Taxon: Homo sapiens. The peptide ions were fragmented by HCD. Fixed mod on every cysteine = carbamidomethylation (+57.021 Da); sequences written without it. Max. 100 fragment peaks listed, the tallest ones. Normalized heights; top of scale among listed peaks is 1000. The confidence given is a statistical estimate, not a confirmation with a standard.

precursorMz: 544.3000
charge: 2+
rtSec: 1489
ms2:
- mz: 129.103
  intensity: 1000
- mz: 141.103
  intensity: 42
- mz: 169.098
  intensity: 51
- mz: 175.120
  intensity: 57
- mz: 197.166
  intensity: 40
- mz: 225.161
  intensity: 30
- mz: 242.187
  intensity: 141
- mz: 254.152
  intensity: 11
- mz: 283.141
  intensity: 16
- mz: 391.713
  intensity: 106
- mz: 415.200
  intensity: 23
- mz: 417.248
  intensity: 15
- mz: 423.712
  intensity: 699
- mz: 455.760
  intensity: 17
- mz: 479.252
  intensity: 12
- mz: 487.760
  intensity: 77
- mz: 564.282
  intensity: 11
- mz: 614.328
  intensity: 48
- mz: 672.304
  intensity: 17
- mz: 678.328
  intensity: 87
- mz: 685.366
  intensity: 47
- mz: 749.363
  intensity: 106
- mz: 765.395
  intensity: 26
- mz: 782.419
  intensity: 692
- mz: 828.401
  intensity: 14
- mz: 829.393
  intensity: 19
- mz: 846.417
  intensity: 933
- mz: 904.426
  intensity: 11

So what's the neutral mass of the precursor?
1086.585 Da, where the mass equals 2 times (m/z − 1.00728).

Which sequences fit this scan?
LKPANM(+15.99)LER
Probability correct: 0.90
Close rivals: n/a

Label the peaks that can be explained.
846.417	y7
423.712	y7++
782.419	y7-CH4SO
242.187	b2
391.713	y7-CH4SO++
749.363	y6
678.328	y5
487.760	y8++
175.120	y1
169.098	internal PA
614.328	y5-CH4SO
685.366	y6-CH4SO
141.103	internal PA-CO
225.161	b2-NH3
415.200	y7-NH3++
829.393	y7-NH3
455.760	y8-CH4SO++
672.304	internal PANM(+15.99)LE
283.141	internal PAN
417.248	y3
828.401	y7-H2O
254.152	b5-NH3++
564.282	y4

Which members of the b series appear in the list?
b2.